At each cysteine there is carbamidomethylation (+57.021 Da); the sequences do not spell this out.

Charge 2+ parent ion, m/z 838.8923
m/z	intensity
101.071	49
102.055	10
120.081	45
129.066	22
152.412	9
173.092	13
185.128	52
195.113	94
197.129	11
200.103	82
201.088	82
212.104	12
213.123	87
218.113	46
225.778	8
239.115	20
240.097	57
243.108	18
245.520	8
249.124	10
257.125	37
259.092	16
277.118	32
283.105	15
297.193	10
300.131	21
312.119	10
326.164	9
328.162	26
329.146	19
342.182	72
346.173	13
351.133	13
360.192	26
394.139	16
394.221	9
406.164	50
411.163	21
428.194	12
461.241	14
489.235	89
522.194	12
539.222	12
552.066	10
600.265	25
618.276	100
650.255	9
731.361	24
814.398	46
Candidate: [+26.0157]-VSFEELTAEGNQQQA
Confidence: good
Modifications: an acetaldehyde adduct on the N-terminus | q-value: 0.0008 | Neutral mass: 1675.770 Da | Stretches of unproven order: V1-S2, T7-Q12, Q14-A15
Peak labels:
mz,ion
618.276,b5
195.113,b2-H2O
489.235,b4
213.123,b2
201.088,y2-NH3
200.103,y2-H2O
342.182,b3-H2O
185.128,a2
406.164,internal FEE
101.071,immonium Q
814.398,b7-H2O
218.113,y2
120.081,immonium F
257.125,internal QQ
277.118,internal FE
328.162,y3-H2O
360.192,b3
600.265,b5-H2O
731.361,b6
300.131,internal GNQ
329.146,y3-NH3
243.108,internal NQ
259.092,internal EE
461.241,a4
173.092,internal TA
346.173,y3
249.124,internal FE-CO
102.055,immonium E

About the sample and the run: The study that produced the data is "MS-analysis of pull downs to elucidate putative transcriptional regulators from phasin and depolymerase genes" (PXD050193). Source organism: Cupriavidus necator H16. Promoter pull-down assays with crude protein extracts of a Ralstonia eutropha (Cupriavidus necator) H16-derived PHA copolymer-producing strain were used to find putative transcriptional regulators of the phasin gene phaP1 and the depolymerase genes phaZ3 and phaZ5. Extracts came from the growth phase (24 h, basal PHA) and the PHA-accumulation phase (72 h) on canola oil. Experimental condition: strain: Re2058/pCB113 (derived from H16); material: promoter pull-down eluate from crude protein extract; medium: mineral salts medium with canola oil and urea; treatment: promoter DNA pull-down. Digestion of the proteins employed trypsin. Instrument for these spectra: Q Exactive HF. These are deconvoluted peaks, so an ion of higher charge, the precursor included, can appear at its 1+ m/z.